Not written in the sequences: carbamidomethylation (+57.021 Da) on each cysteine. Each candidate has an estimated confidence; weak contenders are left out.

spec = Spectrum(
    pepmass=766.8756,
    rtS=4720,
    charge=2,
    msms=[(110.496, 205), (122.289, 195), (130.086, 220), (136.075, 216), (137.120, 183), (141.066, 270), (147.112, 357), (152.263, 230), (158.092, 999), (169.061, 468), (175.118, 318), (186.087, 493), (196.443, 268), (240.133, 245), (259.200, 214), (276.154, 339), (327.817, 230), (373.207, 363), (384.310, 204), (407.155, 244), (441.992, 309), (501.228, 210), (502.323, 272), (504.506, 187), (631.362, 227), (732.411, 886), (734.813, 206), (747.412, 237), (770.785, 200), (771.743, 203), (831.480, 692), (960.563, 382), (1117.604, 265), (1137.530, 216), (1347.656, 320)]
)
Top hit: NADDGTQVTELLEK
P(correct): 0.99
Calculated mass: 1531.7366 Da; Error: +0.0 ppm; Intensity explained: 50%; Taxon: Sparus aurata
Assignments:
y1-NH3: 130.086
y1: 147.112
a2: 158.092
b2-NH3: 169.061
b2: 186.087
y2: 276.154
y4: 502.323
y5: 631.362
y6: 732.411
y7: 831.480
y10: 1117.604
y12: 1347.656

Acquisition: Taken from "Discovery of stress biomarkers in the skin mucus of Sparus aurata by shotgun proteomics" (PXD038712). The sample analysed here came from Sparus aurata. Sample details: material: skin mucus; treatment: hypoxia. The digestion used trypsin. Spectrometer: Q Exactive.